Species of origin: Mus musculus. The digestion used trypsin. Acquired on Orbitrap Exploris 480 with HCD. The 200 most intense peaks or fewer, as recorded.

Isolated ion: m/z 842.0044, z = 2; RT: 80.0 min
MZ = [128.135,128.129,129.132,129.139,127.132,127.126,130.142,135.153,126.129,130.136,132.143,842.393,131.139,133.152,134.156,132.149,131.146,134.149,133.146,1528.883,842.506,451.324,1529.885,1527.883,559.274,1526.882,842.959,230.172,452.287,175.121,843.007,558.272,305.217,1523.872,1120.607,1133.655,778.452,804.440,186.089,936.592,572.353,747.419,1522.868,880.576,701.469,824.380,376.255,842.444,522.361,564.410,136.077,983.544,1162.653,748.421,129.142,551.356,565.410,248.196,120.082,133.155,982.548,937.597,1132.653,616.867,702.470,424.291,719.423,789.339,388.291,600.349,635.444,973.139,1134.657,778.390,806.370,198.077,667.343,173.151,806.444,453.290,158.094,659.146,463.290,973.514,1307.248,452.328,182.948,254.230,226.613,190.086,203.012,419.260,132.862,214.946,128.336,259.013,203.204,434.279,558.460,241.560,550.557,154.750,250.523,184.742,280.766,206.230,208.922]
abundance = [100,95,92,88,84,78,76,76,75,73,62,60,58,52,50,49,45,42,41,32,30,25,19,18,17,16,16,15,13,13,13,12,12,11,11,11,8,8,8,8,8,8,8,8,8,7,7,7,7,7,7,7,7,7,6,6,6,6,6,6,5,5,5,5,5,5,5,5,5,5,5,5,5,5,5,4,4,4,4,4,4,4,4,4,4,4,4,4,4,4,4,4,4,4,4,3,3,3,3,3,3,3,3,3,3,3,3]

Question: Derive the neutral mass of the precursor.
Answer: With 1.00728 as the proton mass, (m/z − 1.00728) × 2 = 1681.994 Da.

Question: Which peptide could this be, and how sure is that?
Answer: {"(tmtpro)-ASHFGPFIAK(tmtpro)": "99%"}

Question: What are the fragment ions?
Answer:
120.082 → imm. F
126.129 → reporter
127.126 → reporter
127.132 → reporter
128.129 → reporter
128.135 → reporter
129.132 → reporter
129.139 → reporter
129.142 → reporter
130.136 → reporter
130.142 → reporter
131.139 → reporter
131.146 → reporter
132.143 → reporter
132.149 → reporter
133.146 → reporter
133.152 → reporter
133.155 → reporter
134.149 → reporter
134.156 → reporter
135.153 → reporter
305.217 → whole tag
376.255 → b1
451.324 → y1
452.328 → y1 M+1
463.290 → b2
522.361 → y2
572.353 → a3
600.349 → b3
635.444 → y3
719.423 → a4
747.419 → b4
748.421 → b4 M+1
804.440 → b5
936.592 → y6
937.597 → y6 M+1

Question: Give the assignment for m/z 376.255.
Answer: At m/z 376.255: b1, corresponding to the first residue (A), charge 1+.